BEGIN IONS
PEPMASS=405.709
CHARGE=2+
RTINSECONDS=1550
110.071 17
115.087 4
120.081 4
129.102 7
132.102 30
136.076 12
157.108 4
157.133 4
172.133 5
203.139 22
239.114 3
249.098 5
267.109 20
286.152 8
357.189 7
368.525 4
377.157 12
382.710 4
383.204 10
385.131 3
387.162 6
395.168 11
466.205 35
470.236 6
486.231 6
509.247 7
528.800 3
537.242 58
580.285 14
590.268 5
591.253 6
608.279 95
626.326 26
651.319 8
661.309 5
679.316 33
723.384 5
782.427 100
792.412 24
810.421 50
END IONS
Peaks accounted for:
y1 132.102
y2 203.139
b2 267.109
b3 395.168
b4 466.205
b5 537.242
b6 608.279
b7 679.316
b2-18 249.098
b3-18 377.157
b6-18 590.268
b6-17 591.253
b7-18 661.309
a2 239.114
a5 509.247
a6 580.285
a7 651.319
immonium H 110.071
Best match: HEQAAAAL
Probability correct: 0.99
Mods: none; Molecular formula: C34H55N11O12; Monoisotopic mass: 809.4032 Da; Bonds covered: 6 of 7; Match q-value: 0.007; Stretches of unproven order: H1-E2

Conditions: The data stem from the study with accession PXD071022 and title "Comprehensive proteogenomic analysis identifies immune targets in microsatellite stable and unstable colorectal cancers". Sample species: Homo sapiens. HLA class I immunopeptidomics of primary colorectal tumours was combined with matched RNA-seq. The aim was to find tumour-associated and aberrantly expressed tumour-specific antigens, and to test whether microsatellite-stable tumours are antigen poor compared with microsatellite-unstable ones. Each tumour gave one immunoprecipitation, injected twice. Recorded for this sample: material: primary tumor tissue (large intestine); clinical group: colorectal adenocarcinoma; extract: HLA class I peptides (W6/32 immunoprecipitation). Which protease was used? None; the peptides were measured undigested. Instrument used: Orbitrap Ascend.